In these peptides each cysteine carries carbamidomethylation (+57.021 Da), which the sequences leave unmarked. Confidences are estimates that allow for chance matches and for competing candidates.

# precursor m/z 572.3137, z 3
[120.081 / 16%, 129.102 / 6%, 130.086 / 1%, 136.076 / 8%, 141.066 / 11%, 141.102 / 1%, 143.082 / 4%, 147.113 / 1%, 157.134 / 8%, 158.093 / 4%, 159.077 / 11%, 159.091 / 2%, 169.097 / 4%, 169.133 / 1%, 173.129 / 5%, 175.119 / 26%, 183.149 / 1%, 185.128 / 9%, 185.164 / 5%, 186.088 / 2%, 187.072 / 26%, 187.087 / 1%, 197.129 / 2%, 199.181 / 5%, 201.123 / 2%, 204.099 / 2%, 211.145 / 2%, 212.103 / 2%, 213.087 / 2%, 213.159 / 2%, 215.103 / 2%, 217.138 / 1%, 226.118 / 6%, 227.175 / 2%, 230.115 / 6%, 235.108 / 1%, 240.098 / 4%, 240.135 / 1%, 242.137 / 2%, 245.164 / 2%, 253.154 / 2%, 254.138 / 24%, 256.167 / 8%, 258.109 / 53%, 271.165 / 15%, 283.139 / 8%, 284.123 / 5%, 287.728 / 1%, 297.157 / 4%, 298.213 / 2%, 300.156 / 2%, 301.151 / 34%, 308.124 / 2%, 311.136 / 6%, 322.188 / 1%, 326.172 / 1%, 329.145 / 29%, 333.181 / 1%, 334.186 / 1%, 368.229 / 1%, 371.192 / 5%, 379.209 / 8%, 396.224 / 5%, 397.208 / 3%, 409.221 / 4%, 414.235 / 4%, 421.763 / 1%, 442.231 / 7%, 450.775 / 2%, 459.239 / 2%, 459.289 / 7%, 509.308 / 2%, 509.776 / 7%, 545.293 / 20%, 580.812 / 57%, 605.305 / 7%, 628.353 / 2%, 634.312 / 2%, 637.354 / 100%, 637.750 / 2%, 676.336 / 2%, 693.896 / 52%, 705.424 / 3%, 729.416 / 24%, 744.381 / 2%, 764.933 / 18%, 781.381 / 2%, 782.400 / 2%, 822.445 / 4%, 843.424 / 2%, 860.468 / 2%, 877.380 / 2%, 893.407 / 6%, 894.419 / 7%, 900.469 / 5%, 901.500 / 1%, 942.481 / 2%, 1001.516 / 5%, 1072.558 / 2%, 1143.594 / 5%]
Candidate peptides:
1. ADAAILAATGVRPEGFR	0.99
Modifications: none; Molecular formula: C75H123N23O23; Calculated mass: 1713.9162 Da; Precursor mass error: +1.8 ppm; Matched intensity: 75%; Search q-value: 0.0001
Annotation: 637.354 y12++; 580.812 y11++; 258.109 b3; 693.896 y13++; 301.151 a4; 329.145 b4; 187.072 b2; 175.119 y1; 729.416 y14++; 545.293 y10++; 764.933 y15++; 120.081 F immonium; 159.077 a2; 185.128 internal AI; 379.209 y3; 256.167 internal AAI; 157.134 internal AI-CO; 605.305 y5; 509.776 y9++; 442.231 b5; 230.115 a3; 311.136 b4-H2O; 1143.594 y11-NH3; 371.192 internal DAAI; 199.181 internal IL-CO; 284.123 internal PEG; 1001.516 y9-NH3; 900.469 y8-NH3; 143.082 internal AA; 240.098 b3-H2O; 414.235 a5; 822.445 y16++; 158.093 y1-NH3; 227.175 internal IL; 1072.558 y10-NH3; 298.213 internal AIL; 628.353 y12-H2O++; 860.468 y7; 744.381 y6-NH3; 322.188 y2

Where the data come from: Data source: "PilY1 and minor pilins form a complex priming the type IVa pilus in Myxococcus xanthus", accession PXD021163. The sample comes from Myxococcus xanthus DK 1622. Experimental condition: strain: DK1622 derivative. The digestion used trypsin. Instrument used: Q Exactive.